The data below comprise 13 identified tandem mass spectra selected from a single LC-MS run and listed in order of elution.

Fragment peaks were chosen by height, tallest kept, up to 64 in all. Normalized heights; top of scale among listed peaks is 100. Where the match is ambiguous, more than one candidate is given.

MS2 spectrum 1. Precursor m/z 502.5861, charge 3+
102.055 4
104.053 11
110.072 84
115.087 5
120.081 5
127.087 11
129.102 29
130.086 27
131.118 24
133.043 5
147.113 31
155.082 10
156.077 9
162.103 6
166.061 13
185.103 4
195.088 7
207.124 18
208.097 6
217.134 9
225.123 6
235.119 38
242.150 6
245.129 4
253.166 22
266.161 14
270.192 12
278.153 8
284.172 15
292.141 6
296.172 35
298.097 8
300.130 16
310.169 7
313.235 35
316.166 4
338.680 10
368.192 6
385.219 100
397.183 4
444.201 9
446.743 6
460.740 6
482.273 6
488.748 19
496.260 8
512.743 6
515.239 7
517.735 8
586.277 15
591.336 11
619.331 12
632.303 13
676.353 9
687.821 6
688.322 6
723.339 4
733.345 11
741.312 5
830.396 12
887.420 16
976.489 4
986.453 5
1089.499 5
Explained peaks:
385.219,b3
110.072,immonium H
235.119,internal PH
147.113,y1
129.102,y1-H2O
130.086,y1-NH3
253.166,b2-NH3
207.124,internal PH-CO
887.420,y8
284.172,y2
586.277,y5
266.161,y2-H2O
830.396,y7
270.192,b2
619.331,b5
733.345,y6
591.336,a5
127.087,b2-NH3++
338.680,b6++
155.082,internal GP
444.201,y3
217.134,internal PF-CO
676.353,b6
496.260,b9++
298.097,internal C[Carbamidomethyl]H
515.239,y4
310.169,b5++
195.088,internal HG
512.743,y9++
460.740,b8++
368.192,b3-NH3
482.273,b4
688.322,y12-NH3++
687.821,y12-H2O++
292.141,internal PHG
120.081,immonium F
133.043,immonium C(cam)
316.166,internal PFA
245.129,internal PF
Assignment: IRDPHGPFAAC[Carbamidomethyl]HK
ID confidence: 99%
Precursor mass error: +0.5 ppm; Protein match: Mucin-2 (Fcgbp, E9Q9C6); Protein's organism: Mus musculus

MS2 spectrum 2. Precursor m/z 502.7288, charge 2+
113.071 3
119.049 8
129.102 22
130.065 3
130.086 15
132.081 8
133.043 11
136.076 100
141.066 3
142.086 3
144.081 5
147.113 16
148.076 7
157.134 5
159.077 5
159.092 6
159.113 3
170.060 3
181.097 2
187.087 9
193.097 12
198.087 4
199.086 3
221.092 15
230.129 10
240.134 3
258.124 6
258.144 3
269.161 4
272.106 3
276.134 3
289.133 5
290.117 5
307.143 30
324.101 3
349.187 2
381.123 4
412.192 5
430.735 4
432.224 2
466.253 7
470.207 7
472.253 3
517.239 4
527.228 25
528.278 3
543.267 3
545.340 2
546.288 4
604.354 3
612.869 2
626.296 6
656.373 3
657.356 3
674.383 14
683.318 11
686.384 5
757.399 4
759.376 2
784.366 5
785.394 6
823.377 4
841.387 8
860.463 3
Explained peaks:
136.076,immonium Y
307.143,y2
527.228,y4
129.102,y1-H2O
147.113,y1
221.092,b2
130.086,y1-NH3
193.097,a2
133.043,immonium C(cam)
683.318,y6
841.387,y8
470.207,y3
626.296,y5
289.133,y2-H2O
412.192,y8-H2O++
159.077,internal GT
784.366,y7
290.117,y2-NH3
823.377,y8-H2O
381.123,internal GYC[Carbamidomethyl]
517.239,b6-H2O
324.101,internal YC[Carbamidomethyl]
141.066,internal GT-H2O
258.144,internal TGV
240.134,internal TGV-H2O
Assignment: YGTGVGYC[Carbamidomethyl]K
ID confidence: 99%
Precursor mass error: -0.3 ppm; Protein match: Acyl-CoA dehydrogenase family member 11 (Acad11, Q80XL6); Protein's organism: Mus musculus

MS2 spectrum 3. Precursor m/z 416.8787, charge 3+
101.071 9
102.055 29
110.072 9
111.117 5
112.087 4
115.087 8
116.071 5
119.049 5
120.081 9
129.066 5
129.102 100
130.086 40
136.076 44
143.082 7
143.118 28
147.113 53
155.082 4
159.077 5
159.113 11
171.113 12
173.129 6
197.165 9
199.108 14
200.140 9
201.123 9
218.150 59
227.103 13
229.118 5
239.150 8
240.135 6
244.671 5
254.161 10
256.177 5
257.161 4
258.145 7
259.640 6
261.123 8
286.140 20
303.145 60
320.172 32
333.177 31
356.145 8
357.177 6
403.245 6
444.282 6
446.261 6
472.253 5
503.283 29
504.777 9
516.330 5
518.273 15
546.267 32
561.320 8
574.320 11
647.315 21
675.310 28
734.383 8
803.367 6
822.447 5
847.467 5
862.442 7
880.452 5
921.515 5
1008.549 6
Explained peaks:
129.102,y1-H2O
303.145,b2-NH3
218.150,y2
147.113,y1
136.076,immonium Y
130.086,y1-NH3
320.172,b2
546.267,b4
333.177,y3
102.055,immonium E
503.283,y5
143.118,internal GI-CO
675.310,b5
647.315,a5
286.140,internal GID
518.273,a4
199.108,internal PE-CO
227.103,internal PE
171.113,internal GI
574.320,y6
254.161,internal RP
200.140,y2-H2O
101.071,internal AG-CO
201.123,y2-NH3
356.145,internal PEE
357.177,internal AGID
803.367,b7
446.261,y4
229.118,internal ID
129.066,internal AG
112.087,immonium R-NH3
Assignment: YRPEEAGIDAK
ID confidence: 99%
Precursor mass error: -0.3 ppm; Protein match: Pleckstrin homology domain containing, family A member 5 (Plekha5, E9Q6H8); Protein's organism: Mus musculus

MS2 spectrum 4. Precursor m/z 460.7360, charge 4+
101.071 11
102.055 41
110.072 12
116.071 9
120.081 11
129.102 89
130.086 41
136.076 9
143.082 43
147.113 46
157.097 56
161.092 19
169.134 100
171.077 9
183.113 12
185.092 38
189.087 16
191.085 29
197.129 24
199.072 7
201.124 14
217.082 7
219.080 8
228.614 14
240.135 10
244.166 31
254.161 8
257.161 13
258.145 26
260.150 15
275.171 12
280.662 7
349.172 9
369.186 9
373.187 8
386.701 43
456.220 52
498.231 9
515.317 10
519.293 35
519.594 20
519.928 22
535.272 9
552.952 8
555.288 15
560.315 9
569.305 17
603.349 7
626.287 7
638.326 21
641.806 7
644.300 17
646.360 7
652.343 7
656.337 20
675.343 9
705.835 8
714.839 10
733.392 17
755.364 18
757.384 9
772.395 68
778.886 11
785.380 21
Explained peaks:
129.102,y1-H2O
772.395,y6
157.097,a2
456.220,internal PRSD
147.113,y1
386.701,y6++
130.086,y1-NH3
102.055,immonium E
185.092,b2
258.145,y2-NH3
519.928,y13+++ 13C
519.594,y13+++
656.337,internal PRSDIS
755.364,y6-NH3
569.305,internal PRSDI
257.161,y2-H2O
275.171,y2
778.886,y13++
101.071,immonium Q
560.315,y4
369.186,internal PDR
675.343,y5
498.231,internal EPDR
626.287,internal PDREQ
280.662,y4++
652.343,internal PVPRSD
Assignment: SPVPRSDISEPDREQK
ID confidence: 90%
Precursor mass error: +1.4 ppm; Protein match: THO complex subunit 2 (Thoc2, B1AZI6); Protein's organism: Mus musculus

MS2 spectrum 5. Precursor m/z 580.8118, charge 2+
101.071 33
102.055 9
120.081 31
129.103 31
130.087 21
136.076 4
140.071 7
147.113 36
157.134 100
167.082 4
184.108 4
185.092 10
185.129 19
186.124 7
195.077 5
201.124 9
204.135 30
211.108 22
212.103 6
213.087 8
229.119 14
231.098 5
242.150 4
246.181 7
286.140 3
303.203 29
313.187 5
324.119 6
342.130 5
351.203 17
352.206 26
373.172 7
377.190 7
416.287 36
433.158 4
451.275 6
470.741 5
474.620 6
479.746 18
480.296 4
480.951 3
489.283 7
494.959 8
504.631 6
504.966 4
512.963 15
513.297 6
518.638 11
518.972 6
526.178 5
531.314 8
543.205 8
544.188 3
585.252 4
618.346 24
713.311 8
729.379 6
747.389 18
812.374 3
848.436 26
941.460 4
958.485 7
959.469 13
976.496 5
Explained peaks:
157.134,a2
147.113,y1
416.287,y4
101.071,immonium Q
129.103,y1-H2O
303.203,y3
848.436,y8
618.346,y6
130.087,y1-NH3
185.129,b2
747.389,y7
479.746,y9-H2O++
229.119,internal DL
959.469,y9-NH3
201.124,internal DL-CO
102.055,immonium E
213.087,internal TE-H2O
531.314,y5
246.181,y2
958.485,y9-H2O
373.172,internal SDLG
729.379,y7-H2O
976.496,y9
231.098,internal TE
313.187,b3
433.158,internal TESD
242.150,internal IQ
286.140,internal DLG
Assignment: AIQTESDLGVK
ID confidence: 99%
Precursor mass error: +0.5 ppm; Protein match: Large ribosomal subunit protein mL46 (Mrpl46, Q9EQI8); Protein's organism: Mus musculus

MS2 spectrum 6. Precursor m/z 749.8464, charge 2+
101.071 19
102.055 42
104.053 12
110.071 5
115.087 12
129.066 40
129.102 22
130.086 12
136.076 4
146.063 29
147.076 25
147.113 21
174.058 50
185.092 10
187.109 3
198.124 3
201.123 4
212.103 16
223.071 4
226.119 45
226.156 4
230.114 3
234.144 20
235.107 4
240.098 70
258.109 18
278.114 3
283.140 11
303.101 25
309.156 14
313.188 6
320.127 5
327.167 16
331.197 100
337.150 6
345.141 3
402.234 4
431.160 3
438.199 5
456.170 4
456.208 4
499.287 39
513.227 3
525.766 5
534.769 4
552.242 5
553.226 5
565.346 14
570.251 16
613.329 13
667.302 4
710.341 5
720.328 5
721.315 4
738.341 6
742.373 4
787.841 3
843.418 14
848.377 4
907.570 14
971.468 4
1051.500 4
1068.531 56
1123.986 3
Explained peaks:
331.197,y3
240.098,internal EQ-H2O
1068.531,y10
174.058,b1
226.119,internal QP
102.055,immonium E
499.287,y5
146.063,a1
303.101,b2
129.102,y1-H2O
147.113,y1
234.144,y2
101.071,immonium Q
258.109,internal EQ
570.251,internal PQTEN
212.103,internal NP
327.167,internal PQT
309.156,internal PQT-H2O
843.418,y8
613.329,y6
130.086,y1-NH3
104.053,immonium M
283.140,internal NPA
185.092,internal PS
313.188,y3-H2O
525.766,y10-H2O++
534.769,y10++
402.234,y4
1051.500,y10-NH3
667.302,internal PQTENP
742.373,y7
456.208,internal PQTE
345.141,internal TEN
431.160,b3
198.124,internal QP-CO
230.114,internal QT
Assignment: [Acetyl]-MEQPQTENPAPSK
ID confidence: 99%
Precursor mass error: +0.9 ppm; Protein match: Ubiquitin carboxyl-terminal hydrolase MINDY-1 (Mindy1, Q76LS9); Protein's organism: Mus musculus

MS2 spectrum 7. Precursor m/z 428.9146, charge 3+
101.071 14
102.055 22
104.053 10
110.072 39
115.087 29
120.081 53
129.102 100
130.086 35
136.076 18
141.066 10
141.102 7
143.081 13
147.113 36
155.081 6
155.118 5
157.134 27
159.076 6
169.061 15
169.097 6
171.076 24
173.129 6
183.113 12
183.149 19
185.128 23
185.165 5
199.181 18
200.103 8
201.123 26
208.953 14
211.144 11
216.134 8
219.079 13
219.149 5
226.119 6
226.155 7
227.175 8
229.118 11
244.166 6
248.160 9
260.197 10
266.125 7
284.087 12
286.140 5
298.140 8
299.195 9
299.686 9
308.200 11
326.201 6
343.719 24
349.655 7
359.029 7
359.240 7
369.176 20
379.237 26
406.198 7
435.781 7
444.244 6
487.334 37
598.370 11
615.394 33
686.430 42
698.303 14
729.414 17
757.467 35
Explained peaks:
129.102,y1-H2O
686.430,y6
487.334,y4
147.113,y1
757.467,y7
130.086,y1-NH3
615.394,y5
379.237,y7++
343.719,y6++
102.055,a1
169.061,b2-H2O
101.071,immonium Q
284.087,b3-H2O
308.200,y5++
598.370,y5-NH3
260.197,y2
299.686,y5-NH3++
435.781,y8++
159.076,a2
286.140,internal GDL
Assignment: EGDLLAAQARLK
ID confidence: 99%
Precursor mass error: +1.7 ppm; Protein match: Prelamin-A/C (Lmna, P48678); Protein's organism: Mus musculus

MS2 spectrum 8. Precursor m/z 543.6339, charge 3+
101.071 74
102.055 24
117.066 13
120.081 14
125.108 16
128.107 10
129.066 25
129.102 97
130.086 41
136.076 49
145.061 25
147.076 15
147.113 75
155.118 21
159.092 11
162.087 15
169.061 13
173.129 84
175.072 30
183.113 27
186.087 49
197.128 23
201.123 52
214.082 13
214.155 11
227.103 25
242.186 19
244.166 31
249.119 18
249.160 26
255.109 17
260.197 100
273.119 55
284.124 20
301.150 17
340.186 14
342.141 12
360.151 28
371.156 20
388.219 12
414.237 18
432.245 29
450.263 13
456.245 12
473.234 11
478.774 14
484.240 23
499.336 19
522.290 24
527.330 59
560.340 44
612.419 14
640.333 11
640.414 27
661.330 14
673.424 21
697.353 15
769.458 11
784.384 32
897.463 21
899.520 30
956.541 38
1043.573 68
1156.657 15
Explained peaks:
260.197,y2
129.102,y1-H2O
173.129,a2
147.113,y1
101.071,immonium Q
1043.573,y10
273.119,internal SGQ
201.123,b2
560.340,y5
130.086,y1-NH3
956.541,y9
899.520,y8
432.245,y4
360.151,internal SSGQ
183.113,b2-H2O
102.055,immonium E
522.290,y10++
673.424,y6
284.124,internal GPE
371.156,internal SGPE
242.186,y2-H2O
414.237,y4-H2O
255.109,internal SGQ-H2O
301.150,internal KGD
1156.657,y11
478.774,y9++
340.186,internal PEI
450.263,y8++
640.333,internal PEIKGD
473.234,b5
Assignment: LSSGQISGPEIKGDLK
ID confidence: 99%
Precursor mass error: +1.1 ppm; Protein match: AHNAK nucleoprotein (Ahnak, E9Q616); Protein's organism: Mus musculus

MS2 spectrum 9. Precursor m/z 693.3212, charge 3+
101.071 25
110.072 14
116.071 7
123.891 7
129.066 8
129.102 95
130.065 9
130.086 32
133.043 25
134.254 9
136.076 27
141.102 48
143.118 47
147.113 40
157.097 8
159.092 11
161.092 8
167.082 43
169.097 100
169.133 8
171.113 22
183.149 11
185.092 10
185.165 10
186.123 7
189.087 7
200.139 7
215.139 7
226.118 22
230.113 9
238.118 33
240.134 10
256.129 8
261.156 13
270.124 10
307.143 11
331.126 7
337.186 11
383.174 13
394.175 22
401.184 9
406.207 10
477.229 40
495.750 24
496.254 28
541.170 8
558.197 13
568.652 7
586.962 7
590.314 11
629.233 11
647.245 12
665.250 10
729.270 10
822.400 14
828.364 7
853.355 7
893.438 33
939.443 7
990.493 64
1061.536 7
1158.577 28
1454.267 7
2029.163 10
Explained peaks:
129.102,y1-H2O
990.493,y9
147.113,y1
477.229,y4
238.118,internal APS-H2O
893.438,y8
130.086,y1-NH3
496.254,y9++ 13C
1158.577,y11
133.043,immonium C(cam)
495.750,y9++
822.400,y7
261.156,y2
647.245,b7-H2O
337.186,internal APAP
590.314,y5
240.134,internal AAP
665.250,b7
401.184,internal PAMT
230.113,y4-H2O++
256.129,internal APS
161.092,a2
1061.536,y10
189.087,b2
331.126,internal SEN
Assignment: STC[Carbamidomethyl]SSAAPSAPAPAMTISENK
ID confidence: 99%
Precursor mass error: -1.8 ppm; Protein match: Cytospin-A (Specc1l, Q2KN98); Protein's organism: Mus musculus

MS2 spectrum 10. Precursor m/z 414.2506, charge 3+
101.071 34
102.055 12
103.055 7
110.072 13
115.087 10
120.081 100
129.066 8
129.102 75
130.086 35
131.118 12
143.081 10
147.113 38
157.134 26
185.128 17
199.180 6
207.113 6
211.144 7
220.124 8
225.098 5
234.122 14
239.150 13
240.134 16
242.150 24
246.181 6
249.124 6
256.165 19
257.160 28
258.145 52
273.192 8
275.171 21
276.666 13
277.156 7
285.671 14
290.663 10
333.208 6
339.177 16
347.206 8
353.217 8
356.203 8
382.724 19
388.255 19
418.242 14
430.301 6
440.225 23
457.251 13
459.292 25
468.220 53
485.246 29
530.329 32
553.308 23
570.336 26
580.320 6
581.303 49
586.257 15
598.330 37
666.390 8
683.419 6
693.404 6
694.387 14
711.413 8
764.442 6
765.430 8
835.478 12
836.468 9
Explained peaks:
129.102,y1-H2O
468.220,b4-NH3
258.145,y2-NH3
581.303,b5-NH3
147.113,y1
598.330,b5
130.086,y1-NH3
101.071,a1
530.329,y5
485.246,b4
257.160,y2-H2O
157.134,internal LA-CO
570.336,a5
459.292,y4
242.150,internal LQ
275.171,y2
256.165,internal LAA
388.255,y3
382.724,b7-H2O++
185.128,internal LA
339.177,b3-NH3
234.122,b4-H2O++
694.387,b6-NH3
418.242,b8-H2O++
457.251,a4
102.055,immonium E
835.478,b8-H2O
115.087,internal AA-CO
290.663,b5-H2O++
143.081,internal AA
836.468,b8-NH3
347.206,b6-H2O++
356.203,b3
711.413,b6
765.430,b7-NH3
580.320,b5-H2O
683.419,a6
693.404,b6-H2O
764.442,b7-H2O
Assignment: QARELLAALQK
ID confidence: 99%
Precursor mass error: +0.0 ppm; Protein match: Calcium homeostasis endoplasmic reticulum protein (Cherp, Q8CGZ0); Protein's organism: Mus musculus

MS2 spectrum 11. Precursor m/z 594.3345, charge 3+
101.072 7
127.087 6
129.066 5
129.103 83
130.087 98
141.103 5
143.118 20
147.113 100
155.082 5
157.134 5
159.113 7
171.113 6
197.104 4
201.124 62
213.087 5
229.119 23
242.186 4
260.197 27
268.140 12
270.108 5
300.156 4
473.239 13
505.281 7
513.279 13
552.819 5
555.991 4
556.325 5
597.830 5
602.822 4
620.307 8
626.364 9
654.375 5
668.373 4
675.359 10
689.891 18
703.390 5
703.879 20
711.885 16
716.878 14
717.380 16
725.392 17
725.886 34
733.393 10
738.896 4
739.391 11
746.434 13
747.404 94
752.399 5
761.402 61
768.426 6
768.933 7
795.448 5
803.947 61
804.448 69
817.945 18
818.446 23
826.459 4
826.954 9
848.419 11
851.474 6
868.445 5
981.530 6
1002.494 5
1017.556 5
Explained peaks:
147.113,y1
130.087,y1-NH3
129.103,y1-H2O
201.124,a2
761.402,b16++
725.886,b15++
260.197,y2
229.119,b2
818.446,b17++ 13C
817.945,b17++
717.380,b15-H2O++ 13C
716.878,b15-H2O++
513.279,b5
675.359,b14++
626.364,b6
768.933,y16-NH3++ 13C
101.072,internal AG-CO
851.474,b9
127.087,internal GP-CO
768.426,y16-NH3++
556.325,y17+++ 13C
155.082,internal GP
752.399,b16-H2O++
552.819,b11++
129.066,internal AG
242.186,y2-H2O
555.991,y17+++
300.156,b3
Assignment: DLAGRLPAGPRGMGTALK
ID confidence: 99%
Precursor mass error: +2.2 ppm; Protein match: Prohibitin-2 (Phb2, O35129); Protein's organism: Mus musculus
Probably co-isolated: VSGPDLDMNLK [z=2] - y4 505.281, y5 620.307, y6 733.393, y7 848.419, y9 1002.494

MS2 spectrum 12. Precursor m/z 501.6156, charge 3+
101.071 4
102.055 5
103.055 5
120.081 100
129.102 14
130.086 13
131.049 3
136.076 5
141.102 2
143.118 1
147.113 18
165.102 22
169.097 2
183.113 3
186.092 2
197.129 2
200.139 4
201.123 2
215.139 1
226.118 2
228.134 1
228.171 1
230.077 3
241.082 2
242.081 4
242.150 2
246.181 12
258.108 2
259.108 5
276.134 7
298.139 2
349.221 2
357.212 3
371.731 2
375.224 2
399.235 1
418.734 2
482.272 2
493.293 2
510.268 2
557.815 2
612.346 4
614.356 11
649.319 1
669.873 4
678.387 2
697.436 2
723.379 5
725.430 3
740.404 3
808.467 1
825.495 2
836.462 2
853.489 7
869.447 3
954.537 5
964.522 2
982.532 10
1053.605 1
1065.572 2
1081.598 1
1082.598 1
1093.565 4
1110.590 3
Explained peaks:
120.081,immonium F
147.113,y1
129.102,y1-H2O
130.086,y1-NH3
246.181,y2
614.356,y10++
276.134,b2
259.108,b2-NH3
102.055,immonium E
101.071,immonium Q
200.139,internal NL-CO
357.212,y3-H2O
678.387,y11++
557.815,y9++
258.108,internal QE
242.150,internal QL
493.293,y8++
375.224,y3
228.134,internal NL
399.235,internal LER
228.171,y2-H2O
Assignment: FQLERVNLQEVK
ID confidence: 99%
Precursor mass error: -0.2 ppm; Protein match: WD repeat-containing protein 11 (Wdr11, Q8K1X1); Protein's organism: Mus musculus

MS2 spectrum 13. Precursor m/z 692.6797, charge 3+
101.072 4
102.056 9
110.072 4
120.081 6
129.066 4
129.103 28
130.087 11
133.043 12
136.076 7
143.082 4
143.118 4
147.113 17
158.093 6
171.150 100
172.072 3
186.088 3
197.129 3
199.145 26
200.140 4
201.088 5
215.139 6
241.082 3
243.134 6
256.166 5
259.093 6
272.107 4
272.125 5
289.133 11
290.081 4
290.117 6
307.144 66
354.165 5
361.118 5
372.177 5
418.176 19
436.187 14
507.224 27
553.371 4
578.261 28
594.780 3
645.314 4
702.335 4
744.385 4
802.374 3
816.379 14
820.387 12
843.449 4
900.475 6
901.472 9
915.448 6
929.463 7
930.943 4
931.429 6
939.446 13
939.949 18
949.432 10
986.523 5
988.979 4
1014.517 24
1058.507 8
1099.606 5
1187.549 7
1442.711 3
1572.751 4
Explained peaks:
171.150,a2
307.144,y2
578.261,y5
129.103,y1-H2O
507.224,y4
199.145,b2
1014.517,b10
418.176,y3-H2O
939.949,y17++ 13C
147.113,y1
436.187,y3
939.446,y17++
133.043,immonium C(cam)
820.387,y7
130.087,y1-NH3
289.133,y2-H2O
949.432,y8
102.056,immonium E
931.429,y8-H2O
243.134,internal IE
900.475,b9
215.139,internal IE-CO
290.117,y2-NH3
259.093,internal EE
372.177,internal IEE
354.165,internal IEE-H2O
272.125,internal AAE
201.088,internal AE
256.166,b3
361.118,internal AEC[Carbamidomethyl]
986.523,a10
290.081,internal EC[Carbamidomethyl]
744.385,b7
143.082,internal AA
988.979,y18++
843.449,b8
241.082,internal EE-H2O
802.374,y7-H2O
172.072,internal GN
Assignment: VVGC[Carbamidomethyl]ARTVGNIEELAAEC[Carbamidomethyl]K
ID confidence: 99%
Precursor mass error: +1.6 ppm; Protein match: Dehydrogenase/reductase SDR family member 11 (Dhrs11, Q3U0B3); Protein's organism: Mus musculus

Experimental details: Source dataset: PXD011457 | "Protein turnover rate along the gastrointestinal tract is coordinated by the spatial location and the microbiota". Taxonomy: Mus musculus. The peptides come from proteins digested with trypsin. The spectra were recorded with HCD fragmentation.